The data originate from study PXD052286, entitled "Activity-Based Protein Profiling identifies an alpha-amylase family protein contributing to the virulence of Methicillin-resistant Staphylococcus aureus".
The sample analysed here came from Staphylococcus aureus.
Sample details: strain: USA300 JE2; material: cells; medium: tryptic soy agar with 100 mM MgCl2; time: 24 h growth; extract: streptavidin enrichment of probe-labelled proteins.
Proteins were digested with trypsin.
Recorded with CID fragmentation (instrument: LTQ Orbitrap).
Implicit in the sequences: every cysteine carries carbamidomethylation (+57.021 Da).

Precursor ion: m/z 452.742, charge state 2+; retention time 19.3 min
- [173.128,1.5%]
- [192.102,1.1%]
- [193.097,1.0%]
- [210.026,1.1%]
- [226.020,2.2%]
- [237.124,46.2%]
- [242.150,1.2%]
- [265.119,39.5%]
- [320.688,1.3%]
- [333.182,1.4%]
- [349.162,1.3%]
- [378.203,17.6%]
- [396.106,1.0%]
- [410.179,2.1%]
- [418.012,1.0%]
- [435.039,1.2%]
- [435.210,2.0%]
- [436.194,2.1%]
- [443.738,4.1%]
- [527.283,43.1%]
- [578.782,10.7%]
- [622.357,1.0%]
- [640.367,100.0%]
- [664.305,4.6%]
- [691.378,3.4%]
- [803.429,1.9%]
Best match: TYLPEGPK
Est. probability: 90%
Modified residues: none; Elemental formula: C42H65N9O13; Explained intensity: 87%; Bonds covered: 3 of 7; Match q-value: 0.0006; Protein: GTPase Era (era, P64084); Species: Staphylococcus aureus; Measured neutral mass: 903.469 Da; Order not fixed by the main ion series: P4-K8
Ion assignments:
- [173.128,1.5%] unassigned
- [192.102,1.1%] unassigned
- [193.097,1.0%] unassigned
- [210.026,1.1%] unassigned
- [226.020,2.2%] unassigned
- [237.124,46.2%] a(2)
- [242.150,1.2%] unassigned
- [265.119,39.5%] b(2)
- [320.688,1.3%] y(6) 2+
- [333.182,1.4%] unassigned
- [349.162,1.3%] unassigned
- [378.203,17.6%] b(3)
- [396.106,1.0%] unassigned
- [410.179,2.1%] unassigned
- [418.012,1.0%] unassigned
- [435.039,1.2%] unassigned
- [435.210,2.0%] unassigned
- [436.194,2.1%] unassigned
- [443.738,4.1%] p-H2O 2+
- [527.283,43.1%] y(5)
- [578.782,10.7%] unassigned
- [622.357,1.0%] y(6)-H2O
- [640.367,100.0%] y(6)
- [664.305,4.6%] unassigned
- [691.378,3.4%] unassigned
- [803.429,1.9%] y(7)